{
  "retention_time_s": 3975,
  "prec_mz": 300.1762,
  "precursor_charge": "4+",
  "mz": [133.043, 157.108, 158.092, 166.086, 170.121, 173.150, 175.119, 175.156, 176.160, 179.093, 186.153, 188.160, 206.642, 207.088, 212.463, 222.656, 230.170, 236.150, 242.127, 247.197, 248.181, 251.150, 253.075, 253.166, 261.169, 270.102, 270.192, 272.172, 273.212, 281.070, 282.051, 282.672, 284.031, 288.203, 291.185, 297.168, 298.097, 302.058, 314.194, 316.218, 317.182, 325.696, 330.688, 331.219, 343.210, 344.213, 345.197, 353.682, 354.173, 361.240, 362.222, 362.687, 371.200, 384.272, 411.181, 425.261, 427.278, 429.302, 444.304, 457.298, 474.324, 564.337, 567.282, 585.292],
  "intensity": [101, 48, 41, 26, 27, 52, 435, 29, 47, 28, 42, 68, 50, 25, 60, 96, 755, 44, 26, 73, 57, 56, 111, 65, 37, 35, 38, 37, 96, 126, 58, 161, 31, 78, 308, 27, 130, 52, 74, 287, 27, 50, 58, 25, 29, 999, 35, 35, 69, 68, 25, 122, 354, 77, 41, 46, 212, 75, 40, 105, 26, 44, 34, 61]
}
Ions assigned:
175.119	y1
331.219	y2
444.304	y3
222.656	y3^2
291.185	y4^2
371.200	y5^2
344.213	b1
457.298	b2
157.108	y1-H2O
158.092	y1-NH3
314.194	y2-NH3
427.278	y3-NH3
564.337	y4-NH3
282.672	y4-NH3^2
362.687	y5-NH3^2
316.218	a1
429.302	a2
251.150	internal-HL
270.102	internal-C[+57.0215]H-CO
270.192	internal-LR
298.097	internal-C[+57.0215]H
411.181	internal-IC[+57.0215]H
567.282	internal-C[+57.0215]HLR
133.043	C(cam) immonium
230.170	whole tag
Ranked matches:
  [+229.1629]-NIC[+57.0215]HLRR [almost certain]
Monoisotopic mass: 1196.6763 Da
Matched intensity: 70%
Cleavages seen: 6 of 6
Order taken from the database: none

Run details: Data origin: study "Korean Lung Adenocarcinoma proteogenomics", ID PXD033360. The material is from Homo sapiens. Protein cleavage by trypsin. Data were collected with HCD fragmentation on Q Exactive.